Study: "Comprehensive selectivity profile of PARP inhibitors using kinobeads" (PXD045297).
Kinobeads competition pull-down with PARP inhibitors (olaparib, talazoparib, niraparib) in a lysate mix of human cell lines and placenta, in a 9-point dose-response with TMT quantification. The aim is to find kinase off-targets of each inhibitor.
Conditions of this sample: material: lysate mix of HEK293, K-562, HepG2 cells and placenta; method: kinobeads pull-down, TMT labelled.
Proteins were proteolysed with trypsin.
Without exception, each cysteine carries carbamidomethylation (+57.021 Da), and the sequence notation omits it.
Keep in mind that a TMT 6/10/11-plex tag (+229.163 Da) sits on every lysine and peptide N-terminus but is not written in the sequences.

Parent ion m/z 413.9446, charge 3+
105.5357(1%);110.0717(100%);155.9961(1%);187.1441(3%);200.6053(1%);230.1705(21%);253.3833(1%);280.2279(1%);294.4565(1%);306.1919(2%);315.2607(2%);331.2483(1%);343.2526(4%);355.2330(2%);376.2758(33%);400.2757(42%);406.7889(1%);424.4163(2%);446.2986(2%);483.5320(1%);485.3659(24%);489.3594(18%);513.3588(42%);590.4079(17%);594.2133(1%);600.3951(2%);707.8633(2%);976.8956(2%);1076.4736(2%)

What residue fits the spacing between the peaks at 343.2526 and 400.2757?
The difference is 57.0231, which corresponds to glycine (G), residue mass 57.0215.

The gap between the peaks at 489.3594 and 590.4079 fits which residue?
They sit 101.0485 apart, and that matches threonine (T) (residue mass 101.0477).

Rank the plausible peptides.
LGIHTIK
Match probability: 0.95

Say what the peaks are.
| m/z | ion |
|---|---|
| 376.2758 | y1 |
| 489.3594 | y2 |
| 590.4079 | y3 |
| 343.2526 | b1 |
| 400.2757 | b2 |
| 513.3588 | b3 |
| 355.2330 | y4-H2O++ |
| 315.2607 | a1 |
| 485.3659 | a3 |
| 110.0717 | immonium H |
| 230.1705 | cleaved tag |

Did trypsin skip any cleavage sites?
Missed sites: 0.

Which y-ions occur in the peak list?
y1, y2 and y3.

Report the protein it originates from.
Acyl-CoA dehydrogenase family member 10 (ACAD10, Q6JQN1), residues 224 to 230.

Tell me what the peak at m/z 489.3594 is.
You are looking at y2 at m/z 489.3594, which corresponds to the last 2 residues (IK), charge 1+.